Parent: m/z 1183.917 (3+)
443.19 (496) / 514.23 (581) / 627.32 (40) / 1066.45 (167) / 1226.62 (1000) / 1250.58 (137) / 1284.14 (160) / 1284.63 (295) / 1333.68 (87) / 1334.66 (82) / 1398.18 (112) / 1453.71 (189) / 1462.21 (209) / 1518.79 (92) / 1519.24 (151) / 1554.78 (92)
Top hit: C[+39.9949]SIVAIQEVDPQETNKYGVIAGEMIRDDIFR - 35% or other - 65%
Neutral mass: 3548.729 Da
Peak annotations: 1226.62 (y_21^2+), 514.23 (b_5), 443.19 (b_4), 1284.63 (y_22^2+ 13C), 1462.21 (y_25^2+), 1453.71 (y_25-NH3^2+), 1284.14 (y_22^2+), 1398.18 (y_24^2+), 1333.68 (y_23^2+), 627.32 (b_6)

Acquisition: Sample origin: Pseudomonas putida KT2440. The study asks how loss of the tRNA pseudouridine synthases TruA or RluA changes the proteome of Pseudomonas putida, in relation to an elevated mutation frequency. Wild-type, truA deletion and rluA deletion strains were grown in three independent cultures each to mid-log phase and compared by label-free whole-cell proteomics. Experimental condition: strain: PaW85 (KT2440 isogenic); material: whole cells; genotype: rluA deletion; medium: M9 glucose + casamino acids; time: mid-log phase. Peptides were generated by digestion with trypsin. What were the spectra measured on? LTQ Orbitrap XL.